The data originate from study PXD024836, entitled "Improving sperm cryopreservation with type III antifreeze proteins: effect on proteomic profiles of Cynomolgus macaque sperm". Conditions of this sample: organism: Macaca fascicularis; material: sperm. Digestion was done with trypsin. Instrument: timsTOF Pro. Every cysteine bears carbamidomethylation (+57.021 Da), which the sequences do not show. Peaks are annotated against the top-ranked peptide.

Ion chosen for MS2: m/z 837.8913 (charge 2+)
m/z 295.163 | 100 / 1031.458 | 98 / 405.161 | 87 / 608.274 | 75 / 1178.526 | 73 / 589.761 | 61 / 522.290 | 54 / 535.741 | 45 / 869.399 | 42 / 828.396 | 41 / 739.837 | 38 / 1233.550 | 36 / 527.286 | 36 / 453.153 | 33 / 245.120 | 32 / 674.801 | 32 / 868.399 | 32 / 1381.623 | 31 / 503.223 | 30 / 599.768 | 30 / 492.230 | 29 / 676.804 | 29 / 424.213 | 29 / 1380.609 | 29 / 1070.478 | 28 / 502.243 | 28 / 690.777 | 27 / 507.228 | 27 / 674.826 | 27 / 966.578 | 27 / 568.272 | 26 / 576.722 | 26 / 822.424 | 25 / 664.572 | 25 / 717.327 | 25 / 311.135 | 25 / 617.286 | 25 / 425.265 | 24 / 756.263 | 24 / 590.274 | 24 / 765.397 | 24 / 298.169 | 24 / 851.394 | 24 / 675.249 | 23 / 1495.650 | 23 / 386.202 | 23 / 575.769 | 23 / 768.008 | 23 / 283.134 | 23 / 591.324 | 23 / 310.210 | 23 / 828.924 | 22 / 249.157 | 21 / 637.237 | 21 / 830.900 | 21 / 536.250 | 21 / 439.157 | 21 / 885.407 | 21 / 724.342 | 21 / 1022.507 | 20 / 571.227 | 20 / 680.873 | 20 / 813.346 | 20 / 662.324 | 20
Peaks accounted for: 295.163 y2, 1233.550 b12, 1380.609 b13, 1381.623 b13 M+1
Top candidate: TTPPVLDSDGSYFLY
Probability correct: 0.40
Could also be: none close
Neutral mass: 1673.768 Da